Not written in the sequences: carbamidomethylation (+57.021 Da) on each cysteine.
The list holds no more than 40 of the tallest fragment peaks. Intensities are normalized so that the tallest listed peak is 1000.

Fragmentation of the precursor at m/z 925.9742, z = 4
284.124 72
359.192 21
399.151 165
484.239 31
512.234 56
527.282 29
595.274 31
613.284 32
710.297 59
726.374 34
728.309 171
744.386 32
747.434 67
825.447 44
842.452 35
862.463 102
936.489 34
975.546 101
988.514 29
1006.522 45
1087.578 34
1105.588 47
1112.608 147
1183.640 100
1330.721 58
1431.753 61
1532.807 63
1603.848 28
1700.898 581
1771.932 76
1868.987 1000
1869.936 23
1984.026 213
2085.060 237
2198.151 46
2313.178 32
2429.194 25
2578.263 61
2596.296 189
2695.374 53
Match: GSITSVQAVYVPADDLTDPAPATTFAHLDATTVLSR
Probability: 99%
Modifications: none; Formula: C163H258N42O56; Error: +1.2 ppm; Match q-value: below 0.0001; Protein's organism: Sordaria macrospora
Assignments:
747.434 y7
862.463 y8
975.546 y9
1112.608 y10
1183.640 y11
1330.721 y12
1431.753 y13
1532.807 y14
1603.848 y15
1700.898 y16
1771.932 y17
1868.987 y18
1984.026 y19
2085.060 y20
2198.151 y21
2313.178 y22
2596.296 y25
2695.374 y26
359.192 b4
744.386 b8
1006.522 b10
1105.588 b11
2578.263 y25-H2O
527.282 b6-H2O
726.374 b8-H2O
825.447 b9-H2O
988.514 b10-H2O
1087.578 b11-H2O
284.124 internal-PAD
399.151 internal-PADD
512.234 internal-PADDL
613.284 internal-PADDLT

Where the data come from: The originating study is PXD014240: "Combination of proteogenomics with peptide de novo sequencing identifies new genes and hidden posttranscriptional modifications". The sample derives from Sordaria macrospora. Conditions of this sample: strain: R19027 (wild type); genotype: wild type; genome: PRJNA391581; material: mycelium; time: 7 days; medium: BMM liquid medium; method: trypsin digestion, pH 8. The proteins underwent trypsin digestion.